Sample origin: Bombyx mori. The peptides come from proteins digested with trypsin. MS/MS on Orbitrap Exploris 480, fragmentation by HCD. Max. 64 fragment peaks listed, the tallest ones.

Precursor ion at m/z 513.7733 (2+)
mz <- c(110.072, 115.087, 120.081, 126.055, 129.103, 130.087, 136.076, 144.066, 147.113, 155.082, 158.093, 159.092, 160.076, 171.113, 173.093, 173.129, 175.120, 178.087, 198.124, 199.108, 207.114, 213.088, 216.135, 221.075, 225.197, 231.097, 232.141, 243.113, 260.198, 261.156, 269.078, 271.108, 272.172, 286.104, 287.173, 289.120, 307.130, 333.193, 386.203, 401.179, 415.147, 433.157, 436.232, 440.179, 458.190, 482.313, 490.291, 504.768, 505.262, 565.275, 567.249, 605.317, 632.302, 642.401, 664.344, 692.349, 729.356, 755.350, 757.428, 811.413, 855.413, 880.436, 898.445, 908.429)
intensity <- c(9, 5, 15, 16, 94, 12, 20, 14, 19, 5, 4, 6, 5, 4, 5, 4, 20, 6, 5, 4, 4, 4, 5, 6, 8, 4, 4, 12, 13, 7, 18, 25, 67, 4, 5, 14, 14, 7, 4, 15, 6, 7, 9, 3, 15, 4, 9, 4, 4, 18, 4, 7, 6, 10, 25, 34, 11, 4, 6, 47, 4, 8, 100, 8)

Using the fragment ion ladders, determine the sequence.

The precursor appears at m/z 513.7733 with charge 2+; its neutral mass is 1025.532 Da.

y series, read from the C-terminus, starting from water plus a proton (19.018):
y1 175.120: +156.102 = R
y3 436.232: +261.112 = perhaps F + N (order unknown)
y4 565.275: +129.043 = E
y5 664.344: +99.069 = V
y6 811.413: +147.069 = F
y7 898.445: +87.032 = S
Remainder from the last y ion to MH+: 128.09 = K

So far the sequence reads KSFVE[261.112 Da]R, with masses in place of the unread parts.

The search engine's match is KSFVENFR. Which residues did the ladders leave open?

- NF: calculated 261.111, observed 261.112
Whole peptide: calculated 1025.529 Da, measured 1025.532.

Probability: 0.99
Peaks accounted for: [(120.081, "immonium F"), (158.093, "y1-NH3"), (175.120, "y1"), (198.124, "b2-H2O"), (199.108, "b2-NH3"), (216.135, "b2"), (436.232, "y3"), (504.768, "precursor-H2O²⁺"), (505.262, "precursor-NH3²⁺"), (565.275, "y4"), (664.344, "y5"), (811.413, "y6"), (880.436, "y7-H2O"), (898.445, "y7")]